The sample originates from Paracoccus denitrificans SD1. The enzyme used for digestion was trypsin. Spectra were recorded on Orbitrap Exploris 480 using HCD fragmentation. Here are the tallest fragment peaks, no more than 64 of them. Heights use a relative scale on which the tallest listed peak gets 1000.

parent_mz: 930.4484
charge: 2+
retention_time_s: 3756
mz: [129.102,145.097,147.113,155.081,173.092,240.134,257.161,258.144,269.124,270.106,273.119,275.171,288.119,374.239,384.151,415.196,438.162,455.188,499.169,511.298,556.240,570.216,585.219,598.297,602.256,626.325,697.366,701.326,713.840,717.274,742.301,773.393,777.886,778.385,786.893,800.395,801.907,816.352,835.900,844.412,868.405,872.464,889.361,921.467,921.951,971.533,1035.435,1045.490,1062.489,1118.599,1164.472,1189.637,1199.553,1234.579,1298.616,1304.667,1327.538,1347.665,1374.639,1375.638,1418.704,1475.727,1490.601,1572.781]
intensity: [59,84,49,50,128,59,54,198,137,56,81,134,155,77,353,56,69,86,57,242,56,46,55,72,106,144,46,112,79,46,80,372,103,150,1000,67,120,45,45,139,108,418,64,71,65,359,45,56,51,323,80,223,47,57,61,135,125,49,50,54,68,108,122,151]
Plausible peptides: {"TADPGNDAFVVFDHVQK": "99%"}
Mods: none; Theoretical neutral mass: 1858.8850 Da; Protein: Spermidine/putrescine import ATP-binding protein PotA (potA, A1B401); Position in protein: 2-18; Precursor neutral mass: 1858.882 Da; Order not shown by the fragments: T1-A2
Peak identities: 129.102 y1-H2O, 145.097 a2, 147.113 y1, 155.081 b2-H2O, 173.092 b2, 257.161 y2-H2O, 258.144 y2-NH3, 269.124 PGN internal, 270.106 b3-H2O, 275.171 y2, 288.119 b3, 374.239 y3, 384.151 DPGN internal, 455.188 PGNDA internal, 511.298 y4, 556.240 b6, 602.256 PGNDAF internal, 626.325 y5, 742.301 b8, 773.393 y6, 777.886 y14-H2O++, 778.385 y14-NH3++, 786.893 y14++, 835.900 y15-NH3++, 844.412 y15++, 872.464 y7, 889.361 b9, 971.533 y8, 1118.599 y9, 1189.637 y10, 1234.579 b12, 1304.667 y11, 1418.704 y12, 1475.727 y13, 1572.781 y14